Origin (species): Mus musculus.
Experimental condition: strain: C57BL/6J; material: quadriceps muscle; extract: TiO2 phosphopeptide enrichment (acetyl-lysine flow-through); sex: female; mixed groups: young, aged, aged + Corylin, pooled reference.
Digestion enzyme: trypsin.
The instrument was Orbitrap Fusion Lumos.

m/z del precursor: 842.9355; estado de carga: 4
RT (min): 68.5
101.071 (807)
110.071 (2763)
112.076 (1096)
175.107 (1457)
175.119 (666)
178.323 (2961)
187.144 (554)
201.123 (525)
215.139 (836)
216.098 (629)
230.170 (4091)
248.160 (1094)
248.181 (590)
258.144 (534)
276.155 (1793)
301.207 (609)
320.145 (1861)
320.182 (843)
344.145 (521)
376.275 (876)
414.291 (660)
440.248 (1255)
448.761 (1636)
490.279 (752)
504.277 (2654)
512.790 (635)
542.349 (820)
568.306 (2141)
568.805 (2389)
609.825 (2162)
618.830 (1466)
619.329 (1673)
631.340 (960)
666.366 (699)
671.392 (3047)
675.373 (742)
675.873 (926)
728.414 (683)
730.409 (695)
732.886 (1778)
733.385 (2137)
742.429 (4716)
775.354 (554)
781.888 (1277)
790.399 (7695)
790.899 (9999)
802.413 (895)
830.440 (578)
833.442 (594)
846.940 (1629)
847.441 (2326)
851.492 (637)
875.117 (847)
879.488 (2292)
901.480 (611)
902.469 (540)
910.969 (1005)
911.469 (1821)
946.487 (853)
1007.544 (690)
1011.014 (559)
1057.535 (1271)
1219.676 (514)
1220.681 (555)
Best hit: (tmt)-ALQEAHQQTLDDLQAEEDK(succ)VNSLSK(tmt) (more likely than not)
Assigned peaks: 376.275 (y1), 1219.676 (y8), 301.207 (b1), 414.291 (b2), 542.349 (b3), 671.392 (b4), 742.429 (b5), 879.488 (b6), 440.248 (b6^2+), 1007.544 (b7), 504.277 (b7^2+), 568.306 (b8^2+), 618.830 (b9^2+), 675.373 (b10^2+), 732.886 (b11^2+), 790.399 (b12^2+), 846.940 (b13^2+), 910.969 (b14^2+), 946.487 (b15^2+), 1011.014 (b16^2+), 609.825 (b9-H2O^2+), 666.366 (b10-H2O^2+), 781.888 (b12-NH3^2+), 851.492 (a6), 187.144 (internal TL-CO), 201.123 (internal SL), 215.139 (internal TL), 344.145 (internal DK(succ)), 101.071 (imm(Q)), 110.071 (imm(H)), 230.170 (cleaved tag), 568.805 (b8^2+ M+1), 619.329 (b9^2+ M+1), 675.873 (b10^2+ M+1), 733.385 (b11^2+ M+1), 790.899 (b12^2+ M+1), 847.441 (b13^2+ M+1), 911.469 (b14^2+ M+1), 1220.681 (y8 M+1)